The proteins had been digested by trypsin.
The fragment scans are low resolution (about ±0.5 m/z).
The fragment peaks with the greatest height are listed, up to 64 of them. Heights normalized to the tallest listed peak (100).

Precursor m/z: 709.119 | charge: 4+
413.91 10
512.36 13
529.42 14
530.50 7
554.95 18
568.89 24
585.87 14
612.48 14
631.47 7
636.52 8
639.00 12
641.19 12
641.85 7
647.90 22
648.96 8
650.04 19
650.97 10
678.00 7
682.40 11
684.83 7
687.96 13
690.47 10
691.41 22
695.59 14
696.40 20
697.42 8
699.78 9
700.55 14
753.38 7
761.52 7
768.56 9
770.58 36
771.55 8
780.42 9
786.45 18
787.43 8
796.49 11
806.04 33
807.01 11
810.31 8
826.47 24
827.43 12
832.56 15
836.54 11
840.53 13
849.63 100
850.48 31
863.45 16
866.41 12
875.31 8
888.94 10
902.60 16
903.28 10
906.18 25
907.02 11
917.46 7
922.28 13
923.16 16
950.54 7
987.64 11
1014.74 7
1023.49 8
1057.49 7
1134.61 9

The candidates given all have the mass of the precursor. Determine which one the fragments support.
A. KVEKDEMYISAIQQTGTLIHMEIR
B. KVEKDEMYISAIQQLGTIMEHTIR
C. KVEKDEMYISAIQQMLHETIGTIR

Answer: B

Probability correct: 0.99
Fragment annotation: 786.45 [y6]; 1057.49 [y9]; 529.42 [y9^2]; 650.04 [y11^2]; 770.58 [y13^2]; 806.04 [y14^2]; 849.63 [y15^2]; 906.18 [y16^2]; 987.64 [y17^2]; 1023.49 [b8]; 512.36 [b8^2]; 568.89 [b9^2]; 647.90 [b11^2]; 768.56 [b13^2]; 832.56 [b14^2]; 888.94 [b15^2]; 917.46 [b16^2]; 761.52 [y13-H2O^2]; 787.43 [y6 M+1]